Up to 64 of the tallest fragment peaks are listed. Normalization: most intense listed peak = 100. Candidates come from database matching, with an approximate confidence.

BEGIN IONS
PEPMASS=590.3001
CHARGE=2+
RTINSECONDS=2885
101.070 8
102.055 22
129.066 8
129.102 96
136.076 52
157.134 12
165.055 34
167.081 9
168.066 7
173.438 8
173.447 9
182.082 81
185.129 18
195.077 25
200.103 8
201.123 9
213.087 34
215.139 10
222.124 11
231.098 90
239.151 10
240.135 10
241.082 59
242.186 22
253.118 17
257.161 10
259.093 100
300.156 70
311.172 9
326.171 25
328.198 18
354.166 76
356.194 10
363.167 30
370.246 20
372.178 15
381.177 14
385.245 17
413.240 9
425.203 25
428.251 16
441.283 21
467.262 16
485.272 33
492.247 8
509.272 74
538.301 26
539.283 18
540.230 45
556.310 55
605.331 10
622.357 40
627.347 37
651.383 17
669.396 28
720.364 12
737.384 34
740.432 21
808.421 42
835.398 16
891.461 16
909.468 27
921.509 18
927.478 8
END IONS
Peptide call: EELADIKQAY [secure]
Mods: none | Calculated monoisotopic mass: 1178.5819 Da | From protein: DnaJ homolog subfamily C member 9 (DNAJC9, Q8WXX5) | Species: Homo sapiens
Peaks accounted for:
101.070,Q immonium
102.055,a1
136.076,Y immonium
157.134,internal LA-CO
182.082,y1
185.129,internal LA
200.103,internal QA
231.098,a2
241.082,b2-H2O
242.186,internal IK
253.118,y2
257.161,internal KQ
259.093,b2
300.156,internal LAD
328.198,internal KQA
354.166,b3-H2O
363.167,y3-H2O
370.246,internal IKQ
372.178,b3
381.177,y3
413.240,internal LADI
425.203,b4-H2O
428.251,internal ADIK
441.283,internal IKQA
485.272,internal DIKQ
492.247,y4-NH3
509.272,y4
540.230,b5-H2O
605.331,y5-NH3
622.357,y5
720.364,y6-NH3
737.384,y6
808.421,y7
909.468,b8-H2O
921.509,y8
927.478,b8

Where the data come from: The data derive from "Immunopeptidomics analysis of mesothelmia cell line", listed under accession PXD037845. The material is from Homo sapiens. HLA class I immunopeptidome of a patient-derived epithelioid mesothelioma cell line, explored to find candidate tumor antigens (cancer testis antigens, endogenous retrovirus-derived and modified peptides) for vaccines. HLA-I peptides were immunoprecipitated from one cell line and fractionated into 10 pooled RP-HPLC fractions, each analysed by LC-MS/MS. No digest: the peptides were measured without adding a protease. Acquired on Orbitrap Fusion.